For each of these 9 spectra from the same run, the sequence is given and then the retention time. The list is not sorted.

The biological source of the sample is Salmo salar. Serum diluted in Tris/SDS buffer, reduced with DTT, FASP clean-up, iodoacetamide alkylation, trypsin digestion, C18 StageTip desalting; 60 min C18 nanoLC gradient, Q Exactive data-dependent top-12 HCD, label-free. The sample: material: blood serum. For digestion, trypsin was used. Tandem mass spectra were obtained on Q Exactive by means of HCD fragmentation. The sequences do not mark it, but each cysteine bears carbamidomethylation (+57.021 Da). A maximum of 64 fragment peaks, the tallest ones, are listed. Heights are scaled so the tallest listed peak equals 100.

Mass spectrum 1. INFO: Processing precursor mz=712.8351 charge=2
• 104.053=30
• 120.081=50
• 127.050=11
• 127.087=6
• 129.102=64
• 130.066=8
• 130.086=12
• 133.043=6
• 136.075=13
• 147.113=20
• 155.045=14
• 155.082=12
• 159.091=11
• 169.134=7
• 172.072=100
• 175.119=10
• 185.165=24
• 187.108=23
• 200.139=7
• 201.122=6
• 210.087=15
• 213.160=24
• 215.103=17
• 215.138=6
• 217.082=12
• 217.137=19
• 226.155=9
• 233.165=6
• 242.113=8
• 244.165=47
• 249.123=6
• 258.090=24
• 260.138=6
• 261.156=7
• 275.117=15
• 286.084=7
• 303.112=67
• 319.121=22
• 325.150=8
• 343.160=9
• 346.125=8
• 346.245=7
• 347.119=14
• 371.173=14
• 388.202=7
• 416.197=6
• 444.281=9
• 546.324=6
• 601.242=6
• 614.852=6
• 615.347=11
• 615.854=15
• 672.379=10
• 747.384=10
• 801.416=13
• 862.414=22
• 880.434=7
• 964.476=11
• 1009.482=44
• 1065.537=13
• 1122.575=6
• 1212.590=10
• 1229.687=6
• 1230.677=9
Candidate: GNMIFDSTDSLPK
Match probability: 0.90
What each peak is: y1 147.113; y2 244.165; y4 444.281; y7 747.384; y8 862.414; y9 1009.482; y10 1122.575; b2 172.072; b3 303.112; b4 416.197; y1-18 129.102; y1-17 130.086; y2-18 226.155; b2-17 155.045; b3-17 286.084; a3 275.117; a4 388.202; int SL 201.122; int TD 217.082; immonium M 104.053; immonium F 120.081
Eluted at 36.3 min

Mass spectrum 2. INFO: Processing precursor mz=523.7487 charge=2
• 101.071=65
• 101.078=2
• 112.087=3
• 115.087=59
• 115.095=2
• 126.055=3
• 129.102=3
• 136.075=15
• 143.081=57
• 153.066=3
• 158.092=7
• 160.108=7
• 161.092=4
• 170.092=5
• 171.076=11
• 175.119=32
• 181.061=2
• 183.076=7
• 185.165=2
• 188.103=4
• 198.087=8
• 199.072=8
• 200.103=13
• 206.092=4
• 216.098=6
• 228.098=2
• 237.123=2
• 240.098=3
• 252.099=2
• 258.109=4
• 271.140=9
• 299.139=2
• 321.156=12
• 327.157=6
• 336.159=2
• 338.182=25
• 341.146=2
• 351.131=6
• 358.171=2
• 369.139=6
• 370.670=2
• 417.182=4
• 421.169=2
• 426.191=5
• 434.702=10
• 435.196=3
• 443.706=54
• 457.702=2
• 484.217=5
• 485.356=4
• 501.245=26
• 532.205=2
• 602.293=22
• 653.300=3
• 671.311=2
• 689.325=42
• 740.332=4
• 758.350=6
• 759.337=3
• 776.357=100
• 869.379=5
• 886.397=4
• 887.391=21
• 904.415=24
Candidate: AAQSSTYYR
Match probability: 0.99
What each peak is: y1 175.119; y2 338.182; y3 501.245; y4 602.293; y5 689.325; y6 776.357; y7 904.415; b2 143.081; b3 271.140; b4 358.171; y1-17 158.092; y2-17 321.156; y3-17 484.217; y5-18 671.311; y5-18(2+) 336.159; y6-18 758.350; y6-17 759.337; y7-18 886.397; y7-17 887.391; y7-18(2+) 443.706; b4-17 341.146; a2 115.087; int QS-28 188.103; int QS-18 198.087; int AQ 200.103; int QS 216.098; immonium Q 101.071; immonium R-17 112.087; immonium Y 136.075
Eluted at 11.3 min

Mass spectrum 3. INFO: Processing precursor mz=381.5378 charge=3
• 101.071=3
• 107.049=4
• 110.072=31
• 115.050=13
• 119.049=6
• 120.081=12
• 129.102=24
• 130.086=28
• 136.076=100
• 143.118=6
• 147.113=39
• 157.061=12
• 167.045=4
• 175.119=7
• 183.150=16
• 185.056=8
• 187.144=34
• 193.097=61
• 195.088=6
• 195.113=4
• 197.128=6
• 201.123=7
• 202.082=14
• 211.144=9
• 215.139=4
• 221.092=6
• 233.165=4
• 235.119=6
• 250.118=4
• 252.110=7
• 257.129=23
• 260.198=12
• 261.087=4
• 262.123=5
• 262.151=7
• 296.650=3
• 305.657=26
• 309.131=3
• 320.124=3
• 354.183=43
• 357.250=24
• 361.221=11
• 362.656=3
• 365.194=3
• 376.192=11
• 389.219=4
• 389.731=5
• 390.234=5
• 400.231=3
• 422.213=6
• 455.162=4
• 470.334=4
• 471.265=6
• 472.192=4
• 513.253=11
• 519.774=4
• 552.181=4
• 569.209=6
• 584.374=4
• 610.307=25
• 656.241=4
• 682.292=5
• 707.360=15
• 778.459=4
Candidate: SNYGHNIPLK
Match probability: 0.99
What each peak is: y1 147.113; y2 260.198; y3 357.250; y4 470.334; y5 584.374; y6(2+) 361.221; y7 778.459; y7(2+) 389.731; y8(2+) 471.265; b2 202.082; y1-18 129.102; y1-17 130.086; y9-17(2+) 519.774; b2-17 185.056; b6-17 656.241; int GHN 309.131; int HNI 365.194; int GHNI 422.213; int NYGH 472.192; immonium H 110.072; immonium Y 136.076; y7(2+) isotope 390.234
Eluted at 17.0 min

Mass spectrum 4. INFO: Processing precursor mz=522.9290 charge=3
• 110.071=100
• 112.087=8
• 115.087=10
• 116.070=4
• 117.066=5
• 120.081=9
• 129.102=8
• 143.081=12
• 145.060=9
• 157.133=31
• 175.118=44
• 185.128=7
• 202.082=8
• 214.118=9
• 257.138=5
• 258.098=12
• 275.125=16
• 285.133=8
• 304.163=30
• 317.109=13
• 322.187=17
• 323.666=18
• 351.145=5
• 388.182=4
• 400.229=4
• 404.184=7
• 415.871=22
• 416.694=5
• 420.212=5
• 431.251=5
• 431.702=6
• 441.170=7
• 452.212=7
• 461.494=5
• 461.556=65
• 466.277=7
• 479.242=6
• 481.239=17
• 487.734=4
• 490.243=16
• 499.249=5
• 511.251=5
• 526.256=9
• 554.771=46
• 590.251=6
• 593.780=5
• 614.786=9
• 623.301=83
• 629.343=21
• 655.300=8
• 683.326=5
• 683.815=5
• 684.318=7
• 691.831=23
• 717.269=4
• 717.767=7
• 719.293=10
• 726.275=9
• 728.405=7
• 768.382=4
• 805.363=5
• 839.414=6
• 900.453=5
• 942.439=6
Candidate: AIHHFVTDRGEER
Match probability: 0.99
What each peak is: y1 175.118; y2 304.163; y5(2+) 323.666; y7(2+) 431.702; y8(2+) 481.239; y9(2+) 554.771; y10(2+) 623.301; y10(3+) 415.871; y11(2+) 691.831; y11(3+) 461.556; y12(3+) 499.249; b2 185.128; b3 322.187; y10-17(2+) 614.786; y11-17(2+) 683.326; a2 157.133; int HF-28 257.138; int HH 275.125; int HF 285.133; immonium H 110.071; immonium R-17 112.087; immonium F 120.081
Likely also present: SGGDVYYKR/2 at m/z 522.76, with b2 145.060; b3 202.082; b4 317.109; y3 466.277; y4 629.343; y5 728.405; y7 900.453
Eluted at 11.1 min

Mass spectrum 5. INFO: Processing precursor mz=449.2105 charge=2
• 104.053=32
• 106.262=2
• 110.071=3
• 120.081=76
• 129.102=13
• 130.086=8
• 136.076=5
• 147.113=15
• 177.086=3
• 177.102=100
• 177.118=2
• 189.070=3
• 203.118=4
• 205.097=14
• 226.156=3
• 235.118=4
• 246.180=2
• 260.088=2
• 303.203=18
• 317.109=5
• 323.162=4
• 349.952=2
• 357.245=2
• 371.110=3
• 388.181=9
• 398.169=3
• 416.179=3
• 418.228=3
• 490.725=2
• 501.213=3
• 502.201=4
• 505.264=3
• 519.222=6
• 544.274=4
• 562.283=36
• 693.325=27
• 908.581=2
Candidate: GFMGSDGVK
Match probability: 0.99
What each peak is: y1 147.113; y2 246.180; y3 303.203; y4 418.228; y5 505.264; y6 562.283; y7 693.325; b2 205.097; y1-18 129.102; y1-17 130.086; y6-18 544.274; a2 177.102; int MG 189.070; int GSD 260.088; int GSDG 317.109; immonium M 104.053; immonium F 120.081
Eluted at 19.8 min

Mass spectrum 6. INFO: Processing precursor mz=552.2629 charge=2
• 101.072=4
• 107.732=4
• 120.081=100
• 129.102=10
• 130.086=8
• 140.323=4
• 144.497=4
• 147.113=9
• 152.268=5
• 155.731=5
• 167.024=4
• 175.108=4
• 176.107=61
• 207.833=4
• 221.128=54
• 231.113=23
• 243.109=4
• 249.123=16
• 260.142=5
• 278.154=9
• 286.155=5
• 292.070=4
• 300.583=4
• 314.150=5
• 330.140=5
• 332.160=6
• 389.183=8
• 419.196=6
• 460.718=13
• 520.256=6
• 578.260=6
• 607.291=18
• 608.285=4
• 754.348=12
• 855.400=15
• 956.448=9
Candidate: FTTFSNQMK
Match probability: 0.99
What each peak is: y1 147.113; y2 278.154; y4 520.256; y5 607.291; y6 754.348; y7 855.400; y8 956.448; b2 249.123; y1-18 129.102; y1-17 130.086; y2-18 260.142; y3-17 389.183; y7-18(2+) 419.196; b2-18 231.113; b3-18 332.160; a2 221.128; int NQ 243.109; int SNQ 330.140; immonium Q 101.072; immonium F 120.081
Eluted at 23.3 min

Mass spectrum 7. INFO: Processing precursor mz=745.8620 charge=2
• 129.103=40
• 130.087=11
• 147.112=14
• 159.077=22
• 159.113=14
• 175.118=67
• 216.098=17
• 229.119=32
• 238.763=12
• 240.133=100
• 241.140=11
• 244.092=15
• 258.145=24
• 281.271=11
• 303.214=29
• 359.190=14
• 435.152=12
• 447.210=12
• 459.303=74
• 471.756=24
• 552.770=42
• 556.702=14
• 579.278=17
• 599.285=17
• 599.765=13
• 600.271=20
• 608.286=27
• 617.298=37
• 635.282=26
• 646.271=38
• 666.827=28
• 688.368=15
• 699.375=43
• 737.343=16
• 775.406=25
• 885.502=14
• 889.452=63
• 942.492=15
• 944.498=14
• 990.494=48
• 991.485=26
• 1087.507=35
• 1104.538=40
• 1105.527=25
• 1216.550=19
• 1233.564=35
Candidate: ASVENTNSNDGVKR
Match probability: 0.99
What each peak is: y1 175.118; y2 303.214; y4 459.303; y6 688.368; y7 775.406; y8 889.452; y9 990.494; y10 1104.538; y10(2+) 552.770; y11 1233.564; y11(2+) 617.298; y12(2+) 666.827; b2 159.077; b3 258.145; y10-17 1087.507; y11-17 1216.550; y11-18(2+) 608.286; b3-18 240.133; precursor-17(2+) 737.343; int NT 216.098; int VE 229.119; int EN 244.092
Eluted at 8.3 min

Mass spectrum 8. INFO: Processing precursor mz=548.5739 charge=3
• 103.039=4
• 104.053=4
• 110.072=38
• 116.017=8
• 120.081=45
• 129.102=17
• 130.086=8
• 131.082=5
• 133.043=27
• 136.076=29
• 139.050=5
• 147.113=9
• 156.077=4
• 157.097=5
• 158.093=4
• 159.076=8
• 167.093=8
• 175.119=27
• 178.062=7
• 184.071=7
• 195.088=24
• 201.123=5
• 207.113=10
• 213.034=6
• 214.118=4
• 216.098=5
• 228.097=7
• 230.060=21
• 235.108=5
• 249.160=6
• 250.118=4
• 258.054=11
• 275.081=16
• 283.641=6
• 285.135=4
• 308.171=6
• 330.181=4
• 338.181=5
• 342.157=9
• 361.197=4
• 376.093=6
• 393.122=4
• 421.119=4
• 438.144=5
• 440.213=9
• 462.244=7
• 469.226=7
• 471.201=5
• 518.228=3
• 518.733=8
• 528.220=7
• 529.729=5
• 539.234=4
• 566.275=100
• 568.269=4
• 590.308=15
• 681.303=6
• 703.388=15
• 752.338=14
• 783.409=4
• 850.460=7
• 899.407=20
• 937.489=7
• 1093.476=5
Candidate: CNYLGHFADPMYR
Match probability: 0.99
What each peak is: y1 175.119; y2 338.181; y3 469.226; y4 566.275; y4(2+) 283.641; y5 681.303; y6 752.338; y7 899.407; y8(2+) 518.733; b2 275.081; b3 438.144; y1-17 158.093; b2-17 258.054; b3-17 421.119; a1 133.043; int GH-28 167.093; int GH 195.088; int HF 285.135; int LGH 308.171; int GHF 342.157; int HFAD 471.201; immonium M 104.053; immonium H 110.072; immonium F 120.081; immonium Y 136.076
Eluted at 33.7 min

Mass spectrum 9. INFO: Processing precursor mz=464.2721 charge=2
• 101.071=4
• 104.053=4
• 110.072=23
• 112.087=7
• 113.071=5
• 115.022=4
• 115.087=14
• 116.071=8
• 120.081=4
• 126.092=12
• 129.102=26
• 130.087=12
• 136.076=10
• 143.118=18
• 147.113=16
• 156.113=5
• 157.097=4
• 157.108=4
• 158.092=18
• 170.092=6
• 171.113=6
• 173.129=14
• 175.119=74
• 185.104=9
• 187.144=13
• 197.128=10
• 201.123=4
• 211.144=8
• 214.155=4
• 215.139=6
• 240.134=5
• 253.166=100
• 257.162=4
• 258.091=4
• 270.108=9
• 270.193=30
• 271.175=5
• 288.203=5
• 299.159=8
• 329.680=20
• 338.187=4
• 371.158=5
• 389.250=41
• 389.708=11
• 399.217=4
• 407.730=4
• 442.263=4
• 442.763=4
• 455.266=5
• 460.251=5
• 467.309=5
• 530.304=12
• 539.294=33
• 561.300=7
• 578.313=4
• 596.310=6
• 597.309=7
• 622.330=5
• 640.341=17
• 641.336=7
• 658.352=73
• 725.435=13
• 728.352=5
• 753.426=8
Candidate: LRPGDTLR
Match probability: 0.99
What each peak is: y1 175.119; y2 288.203; y3 389.250; y5 561.300; y6 658.352; y6(2+) 329.680; y7(2+) 407.730; b2 270.193; b5 539.294; b6 640.341; b7 753.426; y1-18 157.108; y1-17 158.092; y2-17 271.175; y7-17(2+) 399.217; b2-17 253.166; b6-18 622.330; a7 725.435; precursor-18(2+) 455.266; int TL-28 187.144; int TL-18 197.128; int TL 215.139; int PGD 270.108; int PGDT 371.158; immonium R-17 112.087
Eluted at 13.5 min